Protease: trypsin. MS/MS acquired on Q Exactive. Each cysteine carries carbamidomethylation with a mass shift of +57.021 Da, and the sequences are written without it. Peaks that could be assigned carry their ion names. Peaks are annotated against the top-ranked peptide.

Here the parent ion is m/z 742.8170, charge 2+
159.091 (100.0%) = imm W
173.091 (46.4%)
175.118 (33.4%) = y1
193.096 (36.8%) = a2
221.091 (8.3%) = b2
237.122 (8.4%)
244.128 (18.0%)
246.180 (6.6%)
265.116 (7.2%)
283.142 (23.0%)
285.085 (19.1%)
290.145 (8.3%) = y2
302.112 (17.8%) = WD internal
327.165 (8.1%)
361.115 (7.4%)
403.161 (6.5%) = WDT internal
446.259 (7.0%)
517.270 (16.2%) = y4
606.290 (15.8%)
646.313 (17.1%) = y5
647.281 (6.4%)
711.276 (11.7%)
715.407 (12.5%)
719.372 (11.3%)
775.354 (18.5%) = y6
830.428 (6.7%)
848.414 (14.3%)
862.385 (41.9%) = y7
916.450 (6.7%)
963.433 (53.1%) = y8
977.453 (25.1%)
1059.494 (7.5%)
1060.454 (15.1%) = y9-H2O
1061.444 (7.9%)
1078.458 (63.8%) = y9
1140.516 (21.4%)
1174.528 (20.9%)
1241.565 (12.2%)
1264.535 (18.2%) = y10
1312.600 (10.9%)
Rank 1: GYWDTSEENLDR, high, 99%
Modified residues: none
Formula: C63H89N17O25
Monoisotopic mass: 1483.6216 Da
Matched intensity: 57%
Bond coverage: 9 of 11
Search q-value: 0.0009
Observed mass: 1483.619 Da
Order taken from the database: G1-Y2, N9-L10